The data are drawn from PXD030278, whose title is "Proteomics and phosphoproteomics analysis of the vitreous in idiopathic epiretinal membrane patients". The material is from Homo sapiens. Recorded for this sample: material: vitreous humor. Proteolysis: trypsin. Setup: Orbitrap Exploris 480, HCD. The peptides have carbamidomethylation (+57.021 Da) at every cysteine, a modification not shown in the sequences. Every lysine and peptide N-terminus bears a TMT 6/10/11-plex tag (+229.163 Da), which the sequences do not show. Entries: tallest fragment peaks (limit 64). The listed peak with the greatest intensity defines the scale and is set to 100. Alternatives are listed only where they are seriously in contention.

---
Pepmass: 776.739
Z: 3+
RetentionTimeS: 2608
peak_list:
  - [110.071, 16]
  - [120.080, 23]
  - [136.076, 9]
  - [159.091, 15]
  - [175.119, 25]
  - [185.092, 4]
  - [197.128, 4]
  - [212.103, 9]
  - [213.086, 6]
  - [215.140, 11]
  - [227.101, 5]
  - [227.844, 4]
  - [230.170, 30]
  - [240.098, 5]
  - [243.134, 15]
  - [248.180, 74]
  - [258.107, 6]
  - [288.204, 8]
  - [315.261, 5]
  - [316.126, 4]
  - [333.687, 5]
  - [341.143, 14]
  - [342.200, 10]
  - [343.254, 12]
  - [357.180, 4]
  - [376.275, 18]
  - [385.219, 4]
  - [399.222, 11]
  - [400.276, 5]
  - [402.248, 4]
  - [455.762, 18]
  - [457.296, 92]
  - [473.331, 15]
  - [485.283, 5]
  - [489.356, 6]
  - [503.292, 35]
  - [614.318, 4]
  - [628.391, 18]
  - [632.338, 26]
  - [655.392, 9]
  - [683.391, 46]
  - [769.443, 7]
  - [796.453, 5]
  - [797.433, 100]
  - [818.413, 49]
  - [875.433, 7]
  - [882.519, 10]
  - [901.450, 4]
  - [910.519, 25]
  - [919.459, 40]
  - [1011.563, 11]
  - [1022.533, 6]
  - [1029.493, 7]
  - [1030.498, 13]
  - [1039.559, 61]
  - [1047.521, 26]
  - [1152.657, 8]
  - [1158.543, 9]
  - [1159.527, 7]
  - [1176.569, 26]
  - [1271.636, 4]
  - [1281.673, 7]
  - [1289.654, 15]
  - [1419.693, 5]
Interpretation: LNPENLELEQTWETNIR
How sure: 0.99
Mods: only the fixed ones
Molecular formula: C99[13C]4H163N26[15N]O34
Matched intensity: 74%
Backbone bonds with an ion: 15 of 16
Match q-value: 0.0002
Organism: Homo sapiens
Neutral mass: 2327.195 Da
Order not shown by the fragments: P3-E4
Annotation: 797.433 b5, 457.296 b2, 1039.559 b7, 818.413 y6, 683.391 b4, 919.459 y7, 503.292 y4, 230.170 tag ion, 1047.521 y8, 632.338 y5, 1176.569 y9, 910.519 b6, 175.119 y1, 243.134 LE internal, 159.091 Imm-W, 1289.654 y10, 341.143 NPE internal, 1030.498 y8-NH3, 343.254 b1, 1011.563 a7, 215.140 LE-CO internal, 882.519 a6, 1158.543 y9-H2O, 212.103 NP internal, 1152.657 b8, 288.204 y2, 769.443 a5, 1159.527 y9-NH3, 1281.673 b9, 1022.533 b7-NH3, 258.107 EQ internal, 240.098 EQ-H2O internal, 315.261 a1, 485.283 y4-H2O, 227.101 PE internal, 901.450 y7-H2O, 1271.636 y10-H2O, 614.318 y5-H2O, 402.248 y3, 385.219 y3-NH3, 316.126 WE internal